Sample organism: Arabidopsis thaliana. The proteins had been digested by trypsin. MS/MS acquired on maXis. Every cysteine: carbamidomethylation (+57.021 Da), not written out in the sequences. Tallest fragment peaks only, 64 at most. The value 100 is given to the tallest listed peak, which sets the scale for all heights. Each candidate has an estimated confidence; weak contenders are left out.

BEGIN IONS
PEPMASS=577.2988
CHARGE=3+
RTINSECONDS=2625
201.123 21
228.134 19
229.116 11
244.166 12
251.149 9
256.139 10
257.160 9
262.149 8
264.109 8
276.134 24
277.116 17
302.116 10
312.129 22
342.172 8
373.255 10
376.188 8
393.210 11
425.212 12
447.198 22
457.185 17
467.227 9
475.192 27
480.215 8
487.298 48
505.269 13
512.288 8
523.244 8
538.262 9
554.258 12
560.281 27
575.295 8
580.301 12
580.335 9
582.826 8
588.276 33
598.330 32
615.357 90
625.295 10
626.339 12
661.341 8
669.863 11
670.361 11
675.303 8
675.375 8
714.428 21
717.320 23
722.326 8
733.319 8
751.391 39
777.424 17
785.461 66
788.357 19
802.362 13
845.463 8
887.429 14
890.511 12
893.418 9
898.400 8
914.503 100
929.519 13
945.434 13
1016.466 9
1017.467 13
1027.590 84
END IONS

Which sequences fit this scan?
DLYSSHLEAVQNVVR, firm, 99%

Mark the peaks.
* 914.50 = y8+
* 615.36 = y5+
* 1027.59 = y9+
* 785.46 = y7+
* 487.30 = y4+
* 751.39 = y13++
* 598.33 = y5-NH3+
* 475.19 = int YSSH
* 312.13 = int SSH
* 201.12 = a2+
* 714.43 = y6+
* 228.13 = int VQ
* 945.43 = b8+
* 626.34 = y11++
* 425.21 = int SSHL
* 229.12 = b2+
* 670.36 = y12++ M+1
* 669.86 = y12++
* 373.26 = y3+
* 251.15 = int HL
* 467.23 = int SHLE
* 1016.47 = b9+
* 257.16 = y2-NH3+
* 661.34 = y12-NH3++
* 582.83 = y10++

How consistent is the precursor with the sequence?
Calc. m/z 577.3004, error -2.8 ppm.